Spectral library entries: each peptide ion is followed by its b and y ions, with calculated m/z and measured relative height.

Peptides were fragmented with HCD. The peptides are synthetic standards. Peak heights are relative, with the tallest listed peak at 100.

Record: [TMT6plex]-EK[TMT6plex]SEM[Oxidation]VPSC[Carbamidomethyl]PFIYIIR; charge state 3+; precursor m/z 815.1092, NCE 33
(175.12,39) y1
(288.20,8) y2
(358.74,7) b2 2+
(359.21,13) b1
(401.29,6) y3
(402.26,3) b3 2+
(461.28,8) y7 2+
(466.78,85) b4 2+
(540.29,100) b5 2+
(541.30,34) y8 2+
(564.35,18) y4
(589.83,84) b6 2+
(633.34,25) y10 2+
(638.35,6) b7 2+
(677.43,12) y5
(681.87,10) b8 2+
(682.87,5) y11 2+
(761.89,25) b9 2+
(824.50,10) y6
(883.95,9) b11 2+
(921.56,64) y7
(932.55,9) b4
(940.49,6) b12 2+
(1022.02,3) b13 2+
(1079.58,8) b5
(1081.59,11) y8
(1168.62,15) y9
(1178.65,7) b6
(1265.67,63) y10
(1364.74,5) y11

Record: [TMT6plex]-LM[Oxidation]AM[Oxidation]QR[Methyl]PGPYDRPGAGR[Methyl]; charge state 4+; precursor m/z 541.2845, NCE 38
(189.13,7) y1
(236.14,18) y5 2+
(246.16,2) y2
(314.19,52) y6 2+
(317.19,3) y3
(334.84,2) y9 3+
(343.25,8) b1
(371.70,2) y7 2+
(374.21,12) y4
(386.20,9) y11 3+
(442.91,3) y12 3+
(471.27,64) y5
(485.59,12) y13 3+
(490.29,4) b2
(501.76,9) y9 2+
(503.77,5) b6 2+
(530.27,15) y10 2+
(558.28,9) y15 3+
(561.33,6) b3
(564.62,13) b12 3+
(578.80,100) y11 2+
(580.81,6) b8 2+
(768.38,3) b11 2+

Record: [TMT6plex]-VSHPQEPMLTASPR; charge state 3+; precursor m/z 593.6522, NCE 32
(175.12,8) y1
(272.17,3) y2
(277.17,5) b3 2+
(325.69,3) b4 2+
(329.24,6) b1
(359.20,3) y3
(389.72,42) b5 2+
(416.27,18) b2
(430.24,8) y4
(436.74,15) y8 2+
(454.25,47) b6 2+
(502.77,9) b7 2+
(531.29,20) y5
(553.33,89) b3
(568.29,6) b8 2+
(613.81,36) y11 2+
(624.83,3) b9 2+
(644.37,18) y6
(754.39,2) b12 2+
(775.41,12) y7
(778.44,5) b5
(802.92,2) b13 2+
(872.47,100) y8
(907.48,11) b6
(1001.51,38) y9
(1129.57,6) y10
(1226.62,5) y11

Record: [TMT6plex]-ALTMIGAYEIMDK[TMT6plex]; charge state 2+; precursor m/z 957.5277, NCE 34
(301.21,64) b1
(376.28,100) y1
(414.29,51) b2
(491.30,24) y2
(515.34,74) b3
(578.30,1) y8 2+
(622.34,31) y3
(646.38,70) b4
(735.43,23) y4
(759.46,37) b5
(816.49,36) b6
(864.47,13) y5
(887.52,31) b7
(1027.53,17) y6
(1050.59,15) b8
(1098.57,10) y7
(1155.59,38) y8
(1179.63,27) b9
(1268.68,15) y9
(1292.71,9) b10
(1399.72,9) y10
(1423.75,3) b11
(1500.76,9) y11
(1538.78,8) b12
(1613.85,4) y12

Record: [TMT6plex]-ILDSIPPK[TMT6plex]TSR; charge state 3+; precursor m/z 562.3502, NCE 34
(175.12,24) y1
(262.15,2) y2
(343.25,20) b1
(363.20,2) y3
(409.26,3) y5 2+
(456.34,7) b2
(457.78,100) y6 2+
(514.33,4) y7 2+
(557.84,83) y8 2+
(571.37,67) b3
(615.36,10) y9 2+
(658.40,47) b4
(661.93,3) b8 2+
(671.90,26) y10 2+
(712.45,3) b9 2+
(755.97,12) b10 2+
(771.48,23) b5
(817.51,9) y5
(914.56,32) y6
(1229.71,2) y9

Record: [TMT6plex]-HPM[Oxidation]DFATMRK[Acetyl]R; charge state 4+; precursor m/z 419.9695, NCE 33
(175.12,7) y1
(184.12,11) b1 2+
(232.64,3) b2 2+
(306.16,1) b3 2+
(316.69,2) y4 2+
(345.22,4) y2
(363.68,5) b4 2+
(367.23,100) b1
(402.73,11) y6 2+
(437.21,3) b5 2+
(437.55,35) y10 3+
(472.73,2) b6 2+
(476.26,50) y7 2+
(533.78,60) y8 2+
(607.29,17) y9 2+
(655.82,2) y10 2+

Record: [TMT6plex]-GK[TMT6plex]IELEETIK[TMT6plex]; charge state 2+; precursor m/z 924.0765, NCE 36
(376.28,100) y1
(489.36,23) y2
(590.41,34) y3
(629.38,21) b7 2+
(644.45,38) b2
(679.90,30) b8 2+
(719.45,32) y4
(757.53,23) b3
(780.98,9) y9 2+
(848.49,17) y5
(886.58,45) b4
(961.58,33) y6
(999.66,21) b5
(1090.62,30) y7
(1128.70,33) b6
(1203.70,19) y8
(1257.75,34) b7
(1358.79,36) b8
(1471.88,35) b9